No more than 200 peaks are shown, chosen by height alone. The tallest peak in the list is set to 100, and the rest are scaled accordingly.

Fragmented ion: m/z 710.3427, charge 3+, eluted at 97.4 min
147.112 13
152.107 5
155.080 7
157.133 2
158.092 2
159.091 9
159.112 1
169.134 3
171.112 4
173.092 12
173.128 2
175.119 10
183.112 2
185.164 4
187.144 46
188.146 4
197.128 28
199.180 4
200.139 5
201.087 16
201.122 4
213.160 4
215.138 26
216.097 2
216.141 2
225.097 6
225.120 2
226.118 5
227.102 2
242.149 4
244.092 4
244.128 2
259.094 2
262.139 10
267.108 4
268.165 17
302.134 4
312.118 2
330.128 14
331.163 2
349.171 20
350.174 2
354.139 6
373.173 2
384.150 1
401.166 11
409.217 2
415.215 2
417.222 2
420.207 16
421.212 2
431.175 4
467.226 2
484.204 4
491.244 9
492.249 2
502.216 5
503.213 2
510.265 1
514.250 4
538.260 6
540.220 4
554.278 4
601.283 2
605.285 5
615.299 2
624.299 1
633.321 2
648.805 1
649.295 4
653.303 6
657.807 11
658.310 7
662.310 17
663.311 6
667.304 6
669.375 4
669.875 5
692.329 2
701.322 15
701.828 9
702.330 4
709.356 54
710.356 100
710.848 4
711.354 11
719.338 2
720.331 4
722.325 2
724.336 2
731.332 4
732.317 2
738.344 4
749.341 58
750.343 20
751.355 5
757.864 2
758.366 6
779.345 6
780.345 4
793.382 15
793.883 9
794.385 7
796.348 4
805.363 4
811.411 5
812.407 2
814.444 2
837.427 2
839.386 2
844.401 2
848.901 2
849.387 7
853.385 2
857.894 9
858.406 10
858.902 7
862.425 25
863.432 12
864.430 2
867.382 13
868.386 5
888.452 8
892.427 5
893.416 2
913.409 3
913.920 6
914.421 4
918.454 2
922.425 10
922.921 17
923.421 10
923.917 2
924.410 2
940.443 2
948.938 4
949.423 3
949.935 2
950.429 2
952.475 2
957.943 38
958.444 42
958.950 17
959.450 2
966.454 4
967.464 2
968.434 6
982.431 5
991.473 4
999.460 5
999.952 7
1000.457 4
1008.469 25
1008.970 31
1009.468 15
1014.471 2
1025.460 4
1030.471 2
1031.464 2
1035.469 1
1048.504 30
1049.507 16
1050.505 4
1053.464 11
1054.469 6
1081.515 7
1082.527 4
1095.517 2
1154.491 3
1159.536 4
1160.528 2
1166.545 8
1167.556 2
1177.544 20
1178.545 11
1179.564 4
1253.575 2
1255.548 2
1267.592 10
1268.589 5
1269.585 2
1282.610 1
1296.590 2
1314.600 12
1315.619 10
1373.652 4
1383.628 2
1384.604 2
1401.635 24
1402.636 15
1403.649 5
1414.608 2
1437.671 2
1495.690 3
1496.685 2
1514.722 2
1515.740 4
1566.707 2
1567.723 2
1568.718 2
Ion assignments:
- 147.112: y1 +K
- 262.139: y2 +D
- 349.171: y3 +S
- 420.207: y4 +A
- 491.244: y5 +A
- 605.285: y6 +N
- 662.310: y7 +G
- 749.341: y8 +S
- 862.425: y9 +I
- 1048.504: y10 +W
- 1177.544: y11 +E
- 1314.600: y12 +H
- 657.807: y12 2+
- 1401.635: y13 +S
- 701.322: y13 2+
- 1514.722: y14 +I
- 757.864: y14 2+
- 793.382: y15 2+ +A
- 922.425: y17 2+ +EE
- 957.943: y18 2+ +A
- 1008.469: y19 2+ +T
- 215.138: b2 +IT
- 415.215: b4 +AE
- 615.299: b6 +EA
- 952.475: b9 +ISH
- 1081.515: b10 +E
- 1267.592: b11 +W
- 244.128: y2-H2O
- 331.163: y3-H2O
- 731.332: y8-H2O
- 732.317: y8-NH3
- 1159.536: y11-H2O
- 1296.590: y12-H2O
- 648.805: y12-H2O 2+
- 649.295: y12-NH3 2+
- 1383.628: y13-H2O
- 1384.604: y13-NH3
- 848.901: y16-H2O 2+
- 849.387: y16-NH3 2+
- 913.920: y17-NH3 2+
- 948.938: y18-H2O 2+
- 949.423: y18-NH3 2+
- 999.460: y19-H2O 2+
- 999.952: y19-NH3 2+
- 197.128: b2-H2O
- 268.165: b3-H2O
- 187.144: a2
- 155.080: TA-H2O internal
- 173.092: TA internal
- 173.128: IS-CO internal
- 183.112: IS-H2O internal
- 201.087: AE internal
- 201.122: IS internal
- 225.097: SH internal
- 259.094: EE internal
- 267.108: HE internal
- 302.134: TAE internal
- 312.118: AEE-H2O internal
- 330.128: AEE internal
- 354.139: SHE internal
- 401.166: AEEA internal
- 409.217: AISH internal
- 431.175: TAEE internal
- 467.226: ISHE internal
- 540.220: SHEW internal
- 159.091: imm. W
- 188.146: a2 13C
- 216.141: b2 13C
- 350.174: y3 13C
- 421.212: y4 13C
- 492.249: y5 13C
- 658.310: y12 2+ 13C
- 663.311: y7 13C
- 701.828: y13 2+ 13C
- 702.330: y13 2+ 13C2
- 750.343: y8 13C
- 793.883: y15 2+ 13C
- 794.385: y15 2+ 13C2
- 863.432: y9 13C
- 864.430: y9 13C2
- 914.421: y17-NH3 2+ 13C
- 922.921: y17 2+ 13C
- 923.421: y17 2+ 13C2
- 923.917: y17 2+ 13C3
- 958.444: y18 2+ 13C
- 958.950: y18 2+ 13C2
- 959.450: y18 2+ 13C3
- 1000.457: y19-NH3 2+ 13C
- 1008.970: y19 2+ 13C
- 1009.468: y19 2+ 13C2
- 1049.507: y10 13C
- 1050.505: y10 13C2
- 1082.527: b10 13C
- 1178.545: y11 13C
- 1268.589: b11 13C
- 1269.585: b11 13C2
- 1402.636: y13 13C
- 1403.649: y13 13C2
Call: ITAEEAISHEWISGNAASDK
Estimated confidence: firm, 99%
Precursor error: -0.5 ppm; Matched intensity: 65%; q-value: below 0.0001; Protein: CaM kinase-like vesicle-associated protein (Camkv, Q3UHL1); Residues: 275-294; Precursor neutral mass: 2128.006 Da

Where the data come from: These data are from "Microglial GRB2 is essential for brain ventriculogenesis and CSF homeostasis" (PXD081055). The sample originates from Mus musculus. Experimental condition: material: whole brain; genotype: wild type (Grb2 fl/fl control). Protein cleavage by trypsin. Instrument: Q Exactive Plus; fragmentation: HCD.